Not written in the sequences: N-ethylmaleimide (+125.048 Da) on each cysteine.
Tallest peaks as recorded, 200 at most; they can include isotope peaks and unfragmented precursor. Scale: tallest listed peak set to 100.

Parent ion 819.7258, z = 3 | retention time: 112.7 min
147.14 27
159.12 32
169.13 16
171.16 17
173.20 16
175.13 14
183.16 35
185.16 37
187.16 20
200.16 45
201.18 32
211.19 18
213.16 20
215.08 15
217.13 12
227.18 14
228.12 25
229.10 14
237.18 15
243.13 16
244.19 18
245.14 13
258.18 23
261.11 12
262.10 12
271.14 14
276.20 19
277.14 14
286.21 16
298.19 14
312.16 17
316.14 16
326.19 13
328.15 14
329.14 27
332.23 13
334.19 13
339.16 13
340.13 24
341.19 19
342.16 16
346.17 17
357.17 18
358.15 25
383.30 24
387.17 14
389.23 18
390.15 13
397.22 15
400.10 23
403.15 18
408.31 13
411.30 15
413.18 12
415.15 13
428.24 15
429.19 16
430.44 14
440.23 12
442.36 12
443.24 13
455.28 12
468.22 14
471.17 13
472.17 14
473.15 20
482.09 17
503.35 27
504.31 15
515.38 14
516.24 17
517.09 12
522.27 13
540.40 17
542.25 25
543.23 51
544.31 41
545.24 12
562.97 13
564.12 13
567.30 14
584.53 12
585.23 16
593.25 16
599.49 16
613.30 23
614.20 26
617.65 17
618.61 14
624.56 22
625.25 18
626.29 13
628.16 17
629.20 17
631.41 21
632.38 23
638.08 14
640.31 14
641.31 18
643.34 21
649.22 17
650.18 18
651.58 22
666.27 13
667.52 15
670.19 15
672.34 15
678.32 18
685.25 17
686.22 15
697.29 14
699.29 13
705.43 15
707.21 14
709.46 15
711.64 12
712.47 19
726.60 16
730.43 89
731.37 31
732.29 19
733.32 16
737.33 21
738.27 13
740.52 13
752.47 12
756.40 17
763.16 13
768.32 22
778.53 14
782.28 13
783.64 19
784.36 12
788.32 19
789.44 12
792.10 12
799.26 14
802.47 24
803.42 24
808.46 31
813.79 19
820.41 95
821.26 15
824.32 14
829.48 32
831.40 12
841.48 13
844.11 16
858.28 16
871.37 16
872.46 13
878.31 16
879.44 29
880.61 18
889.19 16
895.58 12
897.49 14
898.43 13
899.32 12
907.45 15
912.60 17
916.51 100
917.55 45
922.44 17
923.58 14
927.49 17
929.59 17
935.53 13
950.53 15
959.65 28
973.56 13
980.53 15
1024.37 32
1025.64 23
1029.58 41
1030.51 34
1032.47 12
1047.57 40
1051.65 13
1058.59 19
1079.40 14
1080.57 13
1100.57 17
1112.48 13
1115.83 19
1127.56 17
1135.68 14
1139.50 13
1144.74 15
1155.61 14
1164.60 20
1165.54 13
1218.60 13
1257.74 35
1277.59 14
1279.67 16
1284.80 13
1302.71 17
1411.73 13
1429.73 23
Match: AQEACGPLEMDSALSVVQNLEK
Confidence: 0.99
Molecular formula: C103H169N27O38S2 | Calculated monoisotopic mass: 2456.1563 Da | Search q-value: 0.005 | Measured neutral mass: 2456.156 Da
Interpreted peaks:
- y(1), 147.14
- b(2), 200.16
- y(2)-18, 258.18
- y(2), 276.20
- b(3)-17, 312.16
- b(3), 329.14
- y(3), 389.23
- b(4), 400.10
- y(4), 503.35
- b(5), 628.16
- y(5), 631.41
- b(6), 685.25
- y(6), 730.43
- y(6) 13C, 731.37
- b(7), 782.28
- y(7), 829.48
- y(8), 916.51
- y(8) 13C, 917.55
- b(9), 1024.37
- y(9), 1029.58
- y(10), 1100.57
- y(12), 1302.71

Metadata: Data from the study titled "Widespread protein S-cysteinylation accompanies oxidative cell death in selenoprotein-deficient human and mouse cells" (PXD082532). Species listed for the study: Homo sapiens and Mus musculus. In situ TCA precipitation, lysis with NEM thiol blocking, acetone re-precipitation, in-gel trypsin digestion; C18 nanoLC 130-min gradient, Orbitrap Fusion Lumos with FAIMS (-40/-55/-70 V), DDA with HCD and ion-trap MS2. Enzyme: trypsin. Mass spectrometer: Orbitrap Fusion Lumos. Fragmentation method: HCD. Fragment tolerance: 0.5 m/z.